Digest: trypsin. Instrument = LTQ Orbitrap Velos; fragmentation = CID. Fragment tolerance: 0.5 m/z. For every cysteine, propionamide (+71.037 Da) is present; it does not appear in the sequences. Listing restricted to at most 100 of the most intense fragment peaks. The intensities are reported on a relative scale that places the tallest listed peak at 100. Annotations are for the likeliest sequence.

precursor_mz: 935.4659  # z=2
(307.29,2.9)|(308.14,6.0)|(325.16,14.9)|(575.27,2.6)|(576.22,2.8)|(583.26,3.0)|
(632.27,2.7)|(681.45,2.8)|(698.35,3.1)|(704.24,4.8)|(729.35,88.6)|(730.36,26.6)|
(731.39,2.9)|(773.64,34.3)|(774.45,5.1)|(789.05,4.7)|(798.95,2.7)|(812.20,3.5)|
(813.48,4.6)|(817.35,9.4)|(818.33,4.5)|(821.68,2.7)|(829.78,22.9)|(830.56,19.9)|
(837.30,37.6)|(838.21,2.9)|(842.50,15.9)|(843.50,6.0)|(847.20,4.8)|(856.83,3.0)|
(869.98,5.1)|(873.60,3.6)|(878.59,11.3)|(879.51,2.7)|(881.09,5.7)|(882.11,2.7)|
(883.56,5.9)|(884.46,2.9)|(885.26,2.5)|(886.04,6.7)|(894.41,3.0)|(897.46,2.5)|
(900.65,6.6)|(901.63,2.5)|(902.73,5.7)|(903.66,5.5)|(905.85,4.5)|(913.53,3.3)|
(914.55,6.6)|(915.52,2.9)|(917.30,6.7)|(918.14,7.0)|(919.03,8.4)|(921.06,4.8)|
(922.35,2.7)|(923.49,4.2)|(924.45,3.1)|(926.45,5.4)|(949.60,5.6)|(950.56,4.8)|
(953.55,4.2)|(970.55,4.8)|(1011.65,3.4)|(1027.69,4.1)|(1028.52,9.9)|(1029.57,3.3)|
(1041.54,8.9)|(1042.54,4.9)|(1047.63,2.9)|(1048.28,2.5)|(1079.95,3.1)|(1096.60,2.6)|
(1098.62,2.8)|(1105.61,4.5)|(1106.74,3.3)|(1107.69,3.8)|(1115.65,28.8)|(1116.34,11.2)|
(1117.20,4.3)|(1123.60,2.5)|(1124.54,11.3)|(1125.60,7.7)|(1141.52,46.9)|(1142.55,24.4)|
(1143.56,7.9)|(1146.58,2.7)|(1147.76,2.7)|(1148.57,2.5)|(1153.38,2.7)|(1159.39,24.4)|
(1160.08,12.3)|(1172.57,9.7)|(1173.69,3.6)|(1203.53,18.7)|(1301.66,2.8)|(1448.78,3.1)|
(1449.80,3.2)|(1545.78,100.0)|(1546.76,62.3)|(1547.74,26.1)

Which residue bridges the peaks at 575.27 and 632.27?
The spacing comes out at 57.00. That corresponds to glycine (G), residue mass 57.02.

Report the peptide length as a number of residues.
It contains 17 residues.

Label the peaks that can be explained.
575.27 = y5 | 632.27 = y6 | 729.35 = y7 | 842.50 = y8 | 970.55 = y9 | 1041.54 = y10 | 1172.57 = y11 | 1301.66 = y12 | 1448.78 = y13 | 1545.78 = y14 | 773.64 = y14(2+) | 829.78 = y15(2+) | 878.59 = y16(2+) | 325.16 = b3 | 698.35 = b6 | 1028.52 = b9 | 1141.52 = b10 | 953.55 = y9-NH3 | 308.14 = b3-NH3 | 681.45 = b6-NH3 | 1123.60 = b10-H2O | 1124.54 = b10-NH3 | 730.36 = y7+i | 843.50 = y8+i | 1029.57 = b9+i | 1042.54 = y10+i | 1125.60 = b10-NH3+i | 1142.55 = b10+i | 1173.69 = y11+i | 1449.80 = y13+i | 1546.76 = y14+i

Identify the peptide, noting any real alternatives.
NPIPFEMAQIPGPEMAK
Assignment confidence: 99%
Other possibilities: none